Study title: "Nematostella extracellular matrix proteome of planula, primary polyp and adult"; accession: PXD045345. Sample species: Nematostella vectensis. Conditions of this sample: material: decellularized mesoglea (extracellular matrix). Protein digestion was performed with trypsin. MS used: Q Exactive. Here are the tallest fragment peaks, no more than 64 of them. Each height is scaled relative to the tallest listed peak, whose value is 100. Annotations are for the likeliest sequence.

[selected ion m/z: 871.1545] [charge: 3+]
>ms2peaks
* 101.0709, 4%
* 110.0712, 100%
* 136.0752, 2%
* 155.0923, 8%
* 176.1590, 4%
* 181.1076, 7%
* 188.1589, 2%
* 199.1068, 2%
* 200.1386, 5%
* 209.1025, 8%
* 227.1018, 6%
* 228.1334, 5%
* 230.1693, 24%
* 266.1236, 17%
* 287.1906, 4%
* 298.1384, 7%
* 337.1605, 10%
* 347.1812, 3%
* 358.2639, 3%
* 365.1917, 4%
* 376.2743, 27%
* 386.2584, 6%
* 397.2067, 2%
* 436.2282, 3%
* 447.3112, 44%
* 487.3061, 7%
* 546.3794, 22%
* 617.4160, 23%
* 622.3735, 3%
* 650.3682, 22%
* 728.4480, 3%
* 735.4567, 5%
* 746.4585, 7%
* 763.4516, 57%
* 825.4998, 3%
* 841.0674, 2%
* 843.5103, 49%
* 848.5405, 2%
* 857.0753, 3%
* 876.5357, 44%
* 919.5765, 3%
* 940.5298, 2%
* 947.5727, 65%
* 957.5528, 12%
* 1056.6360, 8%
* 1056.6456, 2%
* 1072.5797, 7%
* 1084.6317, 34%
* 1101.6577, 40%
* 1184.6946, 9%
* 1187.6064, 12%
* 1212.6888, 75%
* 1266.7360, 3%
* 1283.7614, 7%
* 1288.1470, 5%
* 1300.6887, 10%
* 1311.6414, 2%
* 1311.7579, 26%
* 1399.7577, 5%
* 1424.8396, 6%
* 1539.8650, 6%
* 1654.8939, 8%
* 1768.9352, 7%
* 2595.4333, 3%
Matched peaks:
| m/z | ion |
|---|---|
| 376.2743 | y1 +K[TMT6plex] |
| 447.3112 | y2 +A |
| 546.3794 | y3 +V |
| 617.4160 | y4 +A |
| 746.4585 | y5 +E |
| 843.5103 | y6 +P |
| 957.5528 | y7 +N |
| 1072.5797 | y8 +D |
| 1187.6064 | y9 +D |
| 1300.6887 | y10 +I |
| 1399.7577 | y11 +V |
| 287.1906 | b1 +[TMT6plex]-G |
| 386.2584 | b2 +V |
| 487.3061 | b3 +T |
| 650.3682 | b4 +Y |
| 763.4516 | b5 +L |
| 876.5357 | b6 +I |
| 947.5727 | b7 +A |
| 1084.6317 | b8 +H |
| 1212.6888 | b9 +Q |
| 1311.7579 | b10 +V |
| 1424.8396 | b11 +I |
| 1539.8650 | b12 +D |
| 1654.8939 | b13 +D |
| 1768.9352 | b14 +N |
| 728.4480 | y5-H2O |
| 825.4998 | y6-H2O |
| 940.5298 | y7-NH3 |
| 358.2639 | a2 |
| 622.3735 | a4 |
| 735.4567 | a5 |
| 848.5405 | a6 |
| 919.5765 | a7 |
| 1056.6360 | a8 |
| 1184.6946 | a9 |
| 1283.7614 | a10 |
| 181.1076 | internal AH-CO |
| 199.1068 | internal PE-CO |
| 200.1386 | internal QV-CO |
| 209.1025 | internal AH |
| 227.1018 | internal PE |
| 228.1334 | internal QV |
| 266.1236 | internal HQ |
| 298.1384 | internal PEA |
| 337.1605 | internal AHQ |
| 365.1917 | internal HQV |
| 397.2067 | internal PEAV |
| 436.2282 | internal AHQV |
| 101.0709 | imm. Q |
| 110.0712 | imm. H |
| 136.0752 | imm. Y |
| 230.1693 | tag ion |
Peptide: [TMT6plex]-GVTYLIAHQVIDDNPEAVAK[TMT6plex] (firm)
PTMs: a TMT 6/10/11-plex tag on the N-terminus and a TMT 6/10/11-plex tag on K20
Chemical formula: C112[13C]8H193N27[15N]2O35
Calculated monoisotopic mass: 2610.4423 Da
Explained intensity: 92%
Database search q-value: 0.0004
Order not shown by the fragments: none